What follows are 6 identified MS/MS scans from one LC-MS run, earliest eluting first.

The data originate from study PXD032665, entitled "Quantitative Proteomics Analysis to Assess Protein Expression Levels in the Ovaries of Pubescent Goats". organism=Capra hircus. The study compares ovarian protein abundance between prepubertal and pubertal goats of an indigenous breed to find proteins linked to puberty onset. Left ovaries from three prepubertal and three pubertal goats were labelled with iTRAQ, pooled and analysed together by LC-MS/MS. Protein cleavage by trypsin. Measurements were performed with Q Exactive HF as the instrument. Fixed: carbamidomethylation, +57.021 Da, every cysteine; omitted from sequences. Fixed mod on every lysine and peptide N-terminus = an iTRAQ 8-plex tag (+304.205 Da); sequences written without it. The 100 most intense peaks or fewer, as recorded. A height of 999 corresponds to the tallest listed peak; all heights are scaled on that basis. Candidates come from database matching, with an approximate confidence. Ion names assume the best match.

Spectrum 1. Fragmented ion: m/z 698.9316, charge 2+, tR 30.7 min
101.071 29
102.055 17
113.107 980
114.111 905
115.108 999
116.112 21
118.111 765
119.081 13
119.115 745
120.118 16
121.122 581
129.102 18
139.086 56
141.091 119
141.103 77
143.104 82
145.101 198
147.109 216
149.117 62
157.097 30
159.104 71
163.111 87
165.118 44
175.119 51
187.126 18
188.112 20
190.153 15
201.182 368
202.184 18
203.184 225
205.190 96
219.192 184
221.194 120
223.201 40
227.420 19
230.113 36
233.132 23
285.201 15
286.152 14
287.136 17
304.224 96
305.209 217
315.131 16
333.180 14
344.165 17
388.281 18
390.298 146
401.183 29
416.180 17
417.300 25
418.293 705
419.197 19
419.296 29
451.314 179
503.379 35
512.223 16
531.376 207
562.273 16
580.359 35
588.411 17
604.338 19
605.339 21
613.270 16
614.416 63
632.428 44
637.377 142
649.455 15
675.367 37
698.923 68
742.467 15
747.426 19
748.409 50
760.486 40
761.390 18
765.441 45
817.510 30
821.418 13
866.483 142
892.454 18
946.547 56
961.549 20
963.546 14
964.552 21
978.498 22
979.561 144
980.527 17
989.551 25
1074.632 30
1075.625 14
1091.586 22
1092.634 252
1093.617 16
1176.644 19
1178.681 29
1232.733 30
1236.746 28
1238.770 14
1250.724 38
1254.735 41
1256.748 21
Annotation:
- immonium Q, 101.071
- immonium E, 102.055
- reporter, 113.107
- reporter, 114.111
- reporter, 115.108
- reporter, 116.112
- reporter, 118.111
- reporter, 119.115
- reporter, 120.118
- reporter, 121.122
- cleaved tag, 305.209
- a1, 390.298
- b1, 418.293
- b1 13C, 419.296
- y1, 451.314
- a2, 503.379
- b2, 531.376
- y2, 580.359
- b3-H2O, 614.416
- b3, 632.428
- y3, 637.377
- b4-H2O, 742.467
- y4-H2O, 747.426
- y4-NH3, 748.409
- b4, 760.486
- y4, 765.441
- b5, 817.510
- y5, 866.483
- b6, 946.547
- y6-H2O, 961.549
- y6, 979.561
Sequences that fit:
- IITQGEK [0.99]

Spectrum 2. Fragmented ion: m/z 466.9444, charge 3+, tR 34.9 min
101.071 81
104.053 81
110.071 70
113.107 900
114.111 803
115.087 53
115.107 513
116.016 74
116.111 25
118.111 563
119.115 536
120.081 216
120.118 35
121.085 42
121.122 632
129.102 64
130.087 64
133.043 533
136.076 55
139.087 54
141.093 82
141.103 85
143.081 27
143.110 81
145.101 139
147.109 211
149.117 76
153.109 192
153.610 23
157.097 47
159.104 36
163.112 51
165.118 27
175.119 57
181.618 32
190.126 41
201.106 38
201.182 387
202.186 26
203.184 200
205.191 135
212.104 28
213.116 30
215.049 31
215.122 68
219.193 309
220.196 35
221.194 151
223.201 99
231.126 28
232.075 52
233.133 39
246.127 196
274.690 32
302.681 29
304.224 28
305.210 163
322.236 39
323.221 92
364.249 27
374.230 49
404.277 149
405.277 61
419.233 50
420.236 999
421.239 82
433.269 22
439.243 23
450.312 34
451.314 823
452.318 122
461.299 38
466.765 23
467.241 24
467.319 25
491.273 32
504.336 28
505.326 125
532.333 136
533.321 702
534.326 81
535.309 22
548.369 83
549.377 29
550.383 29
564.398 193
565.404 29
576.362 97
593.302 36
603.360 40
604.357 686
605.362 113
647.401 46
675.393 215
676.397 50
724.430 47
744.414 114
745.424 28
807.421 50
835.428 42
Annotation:
- reporter, 113.107
- reporter, 114.111
- int(AA-CO), 115.087
- reporter, 115.107
- reporter, 116.111
- reporter, 118.111
- reporter, 119.115
- reporter, 120.118
- reporter, 121.122
- immonium C(cam), 133.043
- int(AA), 143.081
- int(AC), 232.075
- cleaved tag, 305.210
- b1, 420.236
- b1 13C, 421.239
- y1, 451.314
- y1 13C, 452.318
- a2, 505.326
- b2, 533.321
- b2 13C, 534.326
- y2, 564.398
- y2 13C, 565.404
- a3, 576.362
- b3, 604.357
- b3 13C, 605.362
- a4, 647.401
- b4, 675.393
- b4 13C, 676.397
- y3, 724.430
- b5, 835.428
Sequences that fit:
- DLAACIK [0.99]

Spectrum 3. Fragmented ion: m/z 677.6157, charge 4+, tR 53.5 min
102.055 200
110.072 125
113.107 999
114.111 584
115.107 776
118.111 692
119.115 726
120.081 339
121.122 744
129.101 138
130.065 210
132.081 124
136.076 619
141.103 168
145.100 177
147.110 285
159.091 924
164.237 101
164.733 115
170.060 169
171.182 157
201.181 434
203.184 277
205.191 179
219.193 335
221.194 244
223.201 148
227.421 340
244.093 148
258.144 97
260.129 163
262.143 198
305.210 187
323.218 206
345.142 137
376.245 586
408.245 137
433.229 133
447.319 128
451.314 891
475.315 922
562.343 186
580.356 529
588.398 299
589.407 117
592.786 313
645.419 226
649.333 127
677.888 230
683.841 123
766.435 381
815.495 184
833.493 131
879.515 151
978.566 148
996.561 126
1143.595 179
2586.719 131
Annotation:
- immonium E, 102.055
- reporter, 113.107
- reporter, 114.111
- reporter, 115.107
- reporter, 118.111
- reporter, 119.115
- reporter, 121.122
- immonium Y, 136.076
- immonium W, 159.091
- int(QD), 244.093
- int(IGS), 258.144
- cleaved tag, 305.210
- b1, 376.245
- a2, 447.319
- y1, 451.314
- b2, 475.315
- y2-H2O, 562.343
- y2, 580.356
- b3, 588.398
- b3 13C, 589.407
- b4, 645.419
- y3, 766.435
- b6-H2O, 815.495
- b6, 833.493
- y4, 879.515
- b7, 996.561
- b8, 1143.595
Sequences that fit:
- AVIGSTYM(ox)LTQDEVLWEK [0.99]

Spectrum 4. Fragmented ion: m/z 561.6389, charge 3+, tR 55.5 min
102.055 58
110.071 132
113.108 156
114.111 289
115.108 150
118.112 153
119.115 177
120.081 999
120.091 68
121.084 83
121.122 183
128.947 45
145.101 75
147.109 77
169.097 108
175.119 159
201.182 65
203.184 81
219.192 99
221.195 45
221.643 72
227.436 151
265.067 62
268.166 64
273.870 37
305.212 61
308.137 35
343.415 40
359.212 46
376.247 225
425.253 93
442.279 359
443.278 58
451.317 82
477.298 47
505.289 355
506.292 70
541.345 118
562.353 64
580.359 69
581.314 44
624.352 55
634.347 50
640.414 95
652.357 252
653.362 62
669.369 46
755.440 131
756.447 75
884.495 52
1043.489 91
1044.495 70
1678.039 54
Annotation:
- immonium E, 102.055
- reporter, 113.108
- reporter, 114.111
- reporter, 115.108
- reporter, 118.112
- reporter, 119.115
- reporter, 121.122
- int(PA), 169.097
- y1, 175.119
- y4 2+, 221.643
- int(VPA), 268.166
- cleaved tag, 305.212
- b1, 376.247
- y4-NH3, 425.253
- y4, 442.279
- y4 13C, 443.278
- a2, 477.298
- b2, 505.289
- b2 13C, 506.292
- y5, 541.345
- b3-H2O, 634.347
- y6, 640.414
- b3, 652.357
- b3 13C, 653.362
- y7, 755.440
- y7 13C, 756.447
- y8, 884.495
- b6, 1043.489
- b6 13C, 1044.495
Sequences that fit:
- AEFFEDVVPAVR [0.99]

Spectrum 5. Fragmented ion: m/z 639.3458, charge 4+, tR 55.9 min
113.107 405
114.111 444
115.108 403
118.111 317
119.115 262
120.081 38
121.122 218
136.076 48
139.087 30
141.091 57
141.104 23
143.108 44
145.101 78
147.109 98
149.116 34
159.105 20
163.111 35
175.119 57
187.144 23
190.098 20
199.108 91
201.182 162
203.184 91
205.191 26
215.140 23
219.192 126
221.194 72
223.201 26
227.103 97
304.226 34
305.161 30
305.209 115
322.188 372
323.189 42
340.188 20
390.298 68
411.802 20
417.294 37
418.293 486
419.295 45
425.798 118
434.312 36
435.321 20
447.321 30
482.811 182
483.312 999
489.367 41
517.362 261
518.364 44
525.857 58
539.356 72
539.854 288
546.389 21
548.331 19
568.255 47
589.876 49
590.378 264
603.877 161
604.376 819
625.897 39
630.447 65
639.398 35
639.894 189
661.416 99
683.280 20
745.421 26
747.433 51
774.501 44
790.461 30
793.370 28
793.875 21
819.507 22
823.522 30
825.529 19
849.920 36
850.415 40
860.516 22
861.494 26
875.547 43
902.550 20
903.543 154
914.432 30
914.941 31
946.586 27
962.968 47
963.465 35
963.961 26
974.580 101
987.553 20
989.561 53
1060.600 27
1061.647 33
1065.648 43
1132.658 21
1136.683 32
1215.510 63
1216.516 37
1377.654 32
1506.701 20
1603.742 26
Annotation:
- reporter, 113.107
- reporter, 114.111
- reporter, 115.108
- reporter, 118.111
- reporter, 119.115
- reporter, 121.122
- immonium Y, 136.076
- y1, 175.119
- y2-NH3, 305.161
- y2, 322.188
- y2 13C, 323.189
- int(LPE), 340.188
- a1, 390.298
- b1, 418.293
- b1 13C, 419.295
- a2, 489.367
- b2, 517.362
- b2 13C, 518.364
- y4, 568.255
- b3, 630.447
- b9-H2O 2+, 661.416
- y5, 683.280
- y14 2+, 793.370
- y14 2+ 13C, 793.875
- y15 2+, 849.920
- y15 2+ 13C, 850.415
- y16 2+, 914.432
- y16 2+ 13C, 914.941
- y17 2+, 962.968
- y17 2+ 13C, 963.465
- y17 2+ 13C2, 963.961
- y11, 1215.510
- y11 13C, 1216.516
Sequences that fit:
- LVLPELTLRPGGASYDMDFR [0.99]

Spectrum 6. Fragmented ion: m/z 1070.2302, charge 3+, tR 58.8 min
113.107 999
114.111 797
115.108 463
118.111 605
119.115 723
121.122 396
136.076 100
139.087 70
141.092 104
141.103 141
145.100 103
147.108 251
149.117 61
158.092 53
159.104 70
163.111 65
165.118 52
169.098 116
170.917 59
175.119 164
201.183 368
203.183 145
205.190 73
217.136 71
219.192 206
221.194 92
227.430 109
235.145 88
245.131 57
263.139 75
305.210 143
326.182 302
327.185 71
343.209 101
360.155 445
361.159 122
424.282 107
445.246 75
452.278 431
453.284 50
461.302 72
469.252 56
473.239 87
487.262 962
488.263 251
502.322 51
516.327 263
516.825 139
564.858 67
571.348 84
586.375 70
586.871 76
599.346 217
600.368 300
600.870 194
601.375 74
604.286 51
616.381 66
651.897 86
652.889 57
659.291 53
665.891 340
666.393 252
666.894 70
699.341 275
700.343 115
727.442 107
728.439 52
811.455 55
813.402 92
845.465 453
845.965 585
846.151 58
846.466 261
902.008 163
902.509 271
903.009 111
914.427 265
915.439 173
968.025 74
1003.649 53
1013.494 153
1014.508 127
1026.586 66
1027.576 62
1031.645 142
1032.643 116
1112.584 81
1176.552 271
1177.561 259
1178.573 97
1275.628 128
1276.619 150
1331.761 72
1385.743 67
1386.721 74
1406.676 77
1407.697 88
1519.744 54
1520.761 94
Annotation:
- reporter, 113.107
- reporter, 114.111
- reporter, 115.108
- reporter, 118.111
- reporter, 119.115
- reporter, 121.122
- immonium Y, 136.076
- int(PA-CO), 141.103
- y1-NH3, 158.092
- int(PA), 169.098
- y1, 175.119
- int(LM-CO), 217.136
- int(VY-CO), 235.145
- int(LM), 245.131
- int(VY), 263.139
- cleaved tag, 305.210
- y3-NH3, 326.182
- y3-NH3 13C, 327.185
- y3, 343.209
- int(PFD), 360.155
- int(PFD) 13C, 361.159
- a1, 424.282
- b1, 452.278
- b1 13C, 453.284
- y5-H2O, 469.252
- int(PFDL), 473.239
- y5, 487.262
- y5 13C, 488.263
- b3 2+, 516.327
- b3 2+ 13C, 516.825
- b4 2+, 564.858
- a2, 571.348
- b2, 599.346
- b5 2+, 600.368
- b5 2+ 13C, 600.870
- b5 2+ 13C2, 601.375
- b6 2+, 665.891
- b6 2+ 13C, 666.393
- b6 2+ 13C2, 666.894
- y7, 699.341
- y7 13C, 700.343
- b9 2+, 845.465
- b9 2+ 13C, 845.965
- b9 2+ 13C2, 846.466
- b10 2+, 902.008
- b10 2+ 13C, 902.509
- b10 2+ 13C2, 903.009
- y9, 914.427
- a3, 1003.649
- y10, 1013.494
- b3, 1031.645
- b3 13C, 1032.643
- y11, 1176.552
- y11 13C, 1177.561
- y11 13C2, 1178.573
- y12, 1275.628
- y13, 1406.676
- y14, 1519.744
Sequences that fit:
- FFKPAMPFDLMVYVTNPDGSPAR [0.99]